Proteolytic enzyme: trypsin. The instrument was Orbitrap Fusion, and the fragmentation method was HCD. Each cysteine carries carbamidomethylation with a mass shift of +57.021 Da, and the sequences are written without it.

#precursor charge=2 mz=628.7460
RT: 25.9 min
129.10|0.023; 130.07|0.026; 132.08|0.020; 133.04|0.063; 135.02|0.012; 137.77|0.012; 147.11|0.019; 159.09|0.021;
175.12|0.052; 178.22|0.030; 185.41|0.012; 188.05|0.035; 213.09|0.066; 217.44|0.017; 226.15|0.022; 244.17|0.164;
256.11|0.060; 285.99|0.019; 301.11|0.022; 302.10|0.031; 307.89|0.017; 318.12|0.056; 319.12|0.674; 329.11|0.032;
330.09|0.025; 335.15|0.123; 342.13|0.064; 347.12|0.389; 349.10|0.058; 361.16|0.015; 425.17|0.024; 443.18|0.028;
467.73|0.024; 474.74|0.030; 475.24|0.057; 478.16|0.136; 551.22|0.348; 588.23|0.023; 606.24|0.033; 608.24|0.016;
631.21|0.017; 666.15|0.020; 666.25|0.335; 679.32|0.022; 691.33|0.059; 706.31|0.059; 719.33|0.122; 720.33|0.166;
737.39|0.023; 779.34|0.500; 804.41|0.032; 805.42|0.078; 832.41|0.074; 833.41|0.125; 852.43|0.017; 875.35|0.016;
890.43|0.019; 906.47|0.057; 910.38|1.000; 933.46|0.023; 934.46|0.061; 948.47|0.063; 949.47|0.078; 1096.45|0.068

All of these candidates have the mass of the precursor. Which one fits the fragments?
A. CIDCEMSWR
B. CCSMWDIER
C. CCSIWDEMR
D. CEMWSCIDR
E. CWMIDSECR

E: CWMIDSECR. Counting the matched b and y ions gives 2 for A, 2 for B, 2 for C, 2 for D and 9 for E.

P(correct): 0.99
Fragment annotation:
910.38  y7
319.12  a2
779.34  y6
347.12  b2
551.22  y4
666.25  y5
478.16  b3
335.15  y2
1096.45  y8
133.04  a1
318.12  y2-NH3
175.12  y1
329.11  b2-H2O
159.09  immonium W